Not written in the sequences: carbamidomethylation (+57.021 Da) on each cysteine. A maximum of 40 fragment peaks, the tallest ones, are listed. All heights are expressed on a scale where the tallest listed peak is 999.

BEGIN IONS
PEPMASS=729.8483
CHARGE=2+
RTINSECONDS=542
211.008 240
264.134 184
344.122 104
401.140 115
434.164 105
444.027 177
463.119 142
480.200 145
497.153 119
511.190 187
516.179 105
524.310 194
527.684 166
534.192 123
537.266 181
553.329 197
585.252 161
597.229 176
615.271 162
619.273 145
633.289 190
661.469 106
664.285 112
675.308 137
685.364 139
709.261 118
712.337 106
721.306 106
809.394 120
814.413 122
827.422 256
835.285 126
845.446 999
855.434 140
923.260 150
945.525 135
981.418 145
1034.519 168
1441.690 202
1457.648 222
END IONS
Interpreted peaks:
* 633.289 = y(5)
* 845.446 = y(7) +LV
* 401.140 = b(4)
* 827.422 = y(7)-H2O
* 597.229 = b(6)-NH3
* 809.394 = b(8)-NH3
* 344.122 = internal-NND
Assignment: GNNDNVLVQQSDR, probable, 90%
Modified residues: none | Elemental formula: C57H95N21O24 | Precursor error: -2.6 ppm | Explained intensity: 28% | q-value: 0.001 | Residues the ladder does not order: G1-D4, N5-V6, L7-V8, Q9-R13

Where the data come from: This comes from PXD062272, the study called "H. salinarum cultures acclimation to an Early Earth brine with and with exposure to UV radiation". The sample was obtained from Halobacterium salinarum NRC-1. The sample: strain: NRC-1; material: cell envelope extract; extract: cell envelope proteins, tryptic digest. Protein digestion was performed with trypsin. The experiment used maXis as its mass spectrometer.